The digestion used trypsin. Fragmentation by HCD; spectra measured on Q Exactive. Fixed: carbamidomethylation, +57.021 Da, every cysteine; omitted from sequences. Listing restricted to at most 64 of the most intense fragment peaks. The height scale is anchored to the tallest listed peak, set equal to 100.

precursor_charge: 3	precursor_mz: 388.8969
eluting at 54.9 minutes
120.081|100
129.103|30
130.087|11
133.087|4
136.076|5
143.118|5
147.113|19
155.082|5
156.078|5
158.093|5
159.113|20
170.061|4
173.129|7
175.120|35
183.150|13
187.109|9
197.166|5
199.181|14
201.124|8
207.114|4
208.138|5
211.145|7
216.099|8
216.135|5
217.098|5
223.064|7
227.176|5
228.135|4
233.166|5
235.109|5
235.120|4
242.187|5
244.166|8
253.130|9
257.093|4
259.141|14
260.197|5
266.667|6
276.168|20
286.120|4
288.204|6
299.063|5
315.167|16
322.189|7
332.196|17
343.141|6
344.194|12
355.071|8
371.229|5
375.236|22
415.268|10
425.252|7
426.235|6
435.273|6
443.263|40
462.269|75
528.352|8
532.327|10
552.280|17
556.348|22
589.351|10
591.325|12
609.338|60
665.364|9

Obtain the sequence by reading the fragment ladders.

From precursor m/z 388.8969 and charge 3+, the neutral mass comes to 1163.669 Da.

Start at 19.018 (water plus a proton) and follow the y series from the C-terminus:
y1 175.120: +156.102 = R
y2 276.168: +101.048 = T
y3 375.236: +99.068 = V
y4 462.269: +87.033 = S
y5 609.338: +147.069 = F
Whole peptide (MH+) minus the last y ion: 555.34 = a gap, not read here

In the b series, reading runs from the N-terminus and begins at a proton (1.007):
b2 216.135: +215.128 = a mass that would fit K + S
b3 344.194: +128.059 = Q
b4 443.263: +99.069 = V
b5 556.348: +113.085 = L/I

Sequence with mass gaps: {215.128}QVLFSVTR. Read L as L or I.

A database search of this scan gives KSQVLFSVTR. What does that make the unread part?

KS accounts for the 215.128 gap (calc. 215.127).
The peptide's calculated mass is 1163.666 Da.

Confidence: almost certain
Annotated peaks:
ion	m/z
immonium F	120.081
y_4	462.269
y_5	609.338
b_4	443.263
y_1	175.120
b_5	556.348
y_3	375.236
y_2	276.168
int(SV-CO)	159.113
int(SQV)	315.167
y_2-NH3	259.141
y_5-H2O	591.325
b_3	344.194
a_4	415.268
int(SV)	187.109
int(SQ)	216.099
a_5	528.352
int(VT)	201.124
int(VT-CO)	173.129
b_4-H2O	425.252
b_4-NH3	426.235
b_2	216.135
y_1-NH3	158.093
int(FS-H2O)	217.098
int(FS)	235.109
int(QV)	228.135
int(FS-CO)	207.114